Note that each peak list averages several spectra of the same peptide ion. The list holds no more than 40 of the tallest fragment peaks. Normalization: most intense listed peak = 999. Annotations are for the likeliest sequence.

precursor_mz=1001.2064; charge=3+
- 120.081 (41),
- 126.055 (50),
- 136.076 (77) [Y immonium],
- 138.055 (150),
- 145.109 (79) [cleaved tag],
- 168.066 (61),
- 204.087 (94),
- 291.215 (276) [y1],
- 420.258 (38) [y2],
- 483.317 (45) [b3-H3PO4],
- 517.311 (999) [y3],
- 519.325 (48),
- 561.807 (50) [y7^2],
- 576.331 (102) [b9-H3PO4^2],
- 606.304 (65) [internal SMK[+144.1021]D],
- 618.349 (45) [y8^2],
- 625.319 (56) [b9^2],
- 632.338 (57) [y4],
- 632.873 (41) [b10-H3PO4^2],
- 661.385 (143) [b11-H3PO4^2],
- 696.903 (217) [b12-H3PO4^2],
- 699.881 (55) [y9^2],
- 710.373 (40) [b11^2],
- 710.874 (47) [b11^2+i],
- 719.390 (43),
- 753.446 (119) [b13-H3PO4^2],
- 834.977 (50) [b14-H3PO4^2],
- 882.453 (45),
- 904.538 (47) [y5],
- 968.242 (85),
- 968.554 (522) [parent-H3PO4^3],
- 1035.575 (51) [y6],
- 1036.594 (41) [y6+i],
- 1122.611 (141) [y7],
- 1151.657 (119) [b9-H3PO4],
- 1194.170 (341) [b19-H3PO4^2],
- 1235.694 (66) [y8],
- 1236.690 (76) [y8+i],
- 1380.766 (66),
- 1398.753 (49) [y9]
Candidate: [+144.1021]-S[+79.9663]IRLPETIDLGALYLSMK[+144.1021]DPEK[+144.1021] - high, 90%; [+144.1021]-SIRLPET[+79.9663]IDLGALYLSMK[+144.1021]DPEK[+144.1021] - very low, 10%
The fragments leave the site open.
PTMs: an iTRAQ 4-plex tag on the N-terminus, phosphorylation on S1, an iTRAQ 4-plex tag on K18 and an iTRAQ 4-plex tag on K22
Elemental formula: C123[13C]9H222N30[15N]3O41PS
Calculated mass: 3000.5972 Da
Intensity explained: 86%
Backbone bonds with an ion: 11 of 21
Residues whose order the peaks leave open: S1-D9, L10-G11, A12-L13

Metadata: The sample derives from Mus musculus. Peptides were fragmented with HCD.